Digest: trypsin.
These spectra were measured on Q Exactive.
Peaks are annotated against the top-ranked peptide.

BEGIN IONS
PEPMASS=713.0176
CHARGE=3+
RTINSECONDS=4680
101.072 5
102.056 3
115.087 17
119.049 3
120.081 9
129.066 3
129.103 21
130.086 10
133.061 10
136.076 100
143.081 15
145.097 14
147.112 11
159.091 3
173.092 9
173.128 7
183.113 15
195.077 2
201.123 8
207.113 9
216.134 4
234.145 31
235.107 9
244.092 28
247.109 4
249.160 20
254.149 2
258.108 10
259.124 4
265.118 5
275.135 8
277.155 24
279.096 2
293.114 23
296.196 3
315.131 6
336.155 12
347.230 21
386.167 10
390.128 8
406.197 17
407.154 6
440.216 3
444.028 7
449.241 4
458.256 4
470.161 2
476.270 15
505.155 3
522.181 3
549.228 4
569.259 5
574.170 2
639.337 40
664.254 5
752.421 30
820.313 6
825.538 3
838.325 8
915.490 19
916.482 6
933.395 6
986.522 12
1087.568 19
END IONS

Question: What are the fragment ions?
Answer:
m/z 101.072: imm. Q
m/z 102.056: imm. E
m/z 115.087: a2
m/z 129.103: y1-H2O
m/z 130.086: y1-NH3
m/z 136.076: imm. Y
m/z 143.081: b2
m/z 145.097: int. TA-CO
m/z 147.112: y1
m/z 173.092: int. TA
m/z 173.128: int. SI-CO
m/z 183.113: int. SI-H2O
m/z 201.123: int. SI
m/z 207.113: int. AY-CO
m/z 216.134: y2-H2O
m/z 234.145: y2
m/z 235.107: int. AY
m/z 244.092: int. DQ
m/z 249.160: int. YL-CO
m/z 258.108: b3
m/z 265.118: int. YE-CO
m/z 277.155: int. YL
m/z 279.096: int. YD
m/z 293.114: int. YE
m/z 315.131: int. ADQ
m/z 336.155: int. TAY
m/z 347.230: y3
m/z 386.167: b4
m/z 406.197: int. LYE
m/z 407.154: int. DQY
m/z 440.216: int. YLY
m/z 449.241: y7-H2O++
m/z 458.256: y4-H2O
m/z 476.270: y4
m/z 522.181: int. DQYD
m/z 549.228: b5
m/z 569.259: int. YLYE
m/z 639.337: y5
m/z 664.254: b6
m/z 752.421: y6
m/z 820.313: b8-H2O
m/z 838.325: b8
m/z 915.490: y7
m/z 933.395: b9-H2O
m/z 986.522: y8
m/z 1087.568: y9

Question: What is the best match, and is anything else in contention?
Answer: AADQYDSSIVTAYLYELSK (prob. 99%)

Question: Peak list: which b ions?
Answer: b2, b3, b4, b5, b6 and b8.

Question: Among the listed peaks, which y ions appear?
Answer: y1, y2, y3, y4, y5, y6, y7, y8 and y9.